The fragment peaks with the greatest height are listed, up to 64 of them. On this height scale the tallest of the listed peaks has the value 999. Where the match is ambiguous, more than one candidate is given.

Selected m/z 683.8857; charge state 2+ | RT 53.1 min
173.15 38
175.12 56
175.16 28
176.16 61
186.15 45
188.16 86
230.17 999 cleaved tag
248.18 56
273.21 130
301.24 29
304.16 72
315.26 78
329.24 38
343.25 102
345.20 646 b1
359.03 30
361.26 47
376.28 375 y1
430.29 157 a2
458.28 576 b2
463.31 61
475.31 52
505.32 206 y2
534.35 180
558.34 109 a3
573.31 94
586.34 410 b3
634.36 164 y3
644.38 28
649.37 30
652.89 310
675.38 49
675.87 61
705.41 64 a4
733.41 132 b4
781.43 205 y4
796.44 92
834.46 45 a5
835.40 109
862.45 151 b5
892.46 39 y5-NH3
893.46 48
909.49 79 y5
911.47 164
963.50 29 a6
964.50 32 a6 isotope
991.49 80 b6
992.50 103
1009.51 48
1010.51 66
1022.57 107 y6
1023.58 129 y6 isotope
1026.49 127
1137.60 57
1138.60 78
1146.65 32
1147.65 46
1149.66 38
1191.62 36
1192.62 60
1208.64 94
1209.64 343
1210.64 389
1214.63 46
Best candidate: (+229.16)-DLQFEEK(+229.16)
Confidence: very strong
Other contenders: nothing close
Molecular formula: C56[13C]8H101N11[15N]2O19
Calculated monoisotopic mass: 1365.7546 Da
Precursor error: +1.7 ppm
Matched intensity: 56%
Observed mass: 1365.757 Da
Residues the ladder does not order: none

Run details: Biological source: Drosophila melanogaster. Sample conditions: run type: fraction series; strain: w1118; material: thorax (skeletal muscle), male; mixed conditions: age 1 week and 8 weeks; fraction: 8. Peptides were generated by digestion with trypsin. Spectra from Orbitrap Fusion, fragmentation method HCD.